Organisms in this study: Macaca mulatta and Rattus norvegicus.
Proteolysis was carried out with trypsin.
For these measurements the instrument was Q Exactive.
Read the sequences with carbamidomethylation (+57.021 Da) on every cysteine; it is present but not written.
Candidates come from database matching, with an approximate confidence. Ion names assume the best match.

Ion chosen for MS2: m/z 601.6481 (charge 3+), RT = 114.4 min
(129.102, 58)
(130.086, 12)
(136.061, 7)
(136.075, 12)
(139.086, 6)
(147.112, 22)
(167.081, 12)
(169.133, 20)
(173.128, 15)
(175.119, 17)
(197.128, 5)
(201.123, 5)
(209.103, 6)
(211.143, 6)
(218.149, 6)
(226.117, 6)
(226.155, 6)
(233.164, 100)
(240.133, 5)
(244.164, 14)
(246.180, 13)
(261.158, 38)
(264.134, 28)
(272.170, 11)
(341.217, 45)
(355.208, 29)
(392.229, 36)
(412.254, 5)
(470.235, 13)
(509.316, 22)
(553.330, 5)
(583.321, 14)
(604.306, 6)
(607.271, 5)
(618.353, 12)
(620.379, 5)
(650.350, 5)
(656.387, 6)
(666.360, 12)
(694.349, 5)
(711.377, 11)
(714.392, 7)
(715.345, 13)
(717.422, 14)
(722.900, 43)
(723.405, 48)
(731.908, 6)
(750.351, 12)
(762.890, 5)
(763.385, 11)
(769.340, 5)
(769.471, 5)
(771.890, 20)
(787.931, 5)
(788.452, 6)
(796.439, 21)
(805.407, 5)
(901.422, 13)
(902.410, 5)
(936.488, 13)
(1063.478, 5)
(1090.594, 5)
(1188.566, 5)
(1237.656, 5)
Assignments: 129.102 is y1-H2O; 130.086 is y1-NH3; 147.112 is y1; 201.123 is y2-NH3; 209.103 is HA internal; 218.149 is y2; 226.117 is PQ internal; 233.164 is a2; 261.158 is b2; 355.208 is y3; 470.235 is y4; 583.321 is y5; 666.360 is y12-H3PO4++; 694.349 is y6-NH3; 711.377 is y6; 715.345 is y12++; 722.900 is y13-H3PO4++; 723.405 is y13-H3PO4++ M+1; 762.890 is y13-H2O++; 763.385 is y13-NH3++; 769.471 is b7-H3PO4; 771.890 is y13++; 796.439 is y14-H3PO4++; 936.488 is y8
Leading candidate: LFIIRGS(+79.97)PQQIDHAK - 99%
Modified residues: phosphorylation on S7 | Formula: C78H128N23O24P | Bond coverage: 9 of 14 | Measured neutral mass: 1801.922 Da | Order not shown by the fragments: L1-F2, I4-S7, P8-Q9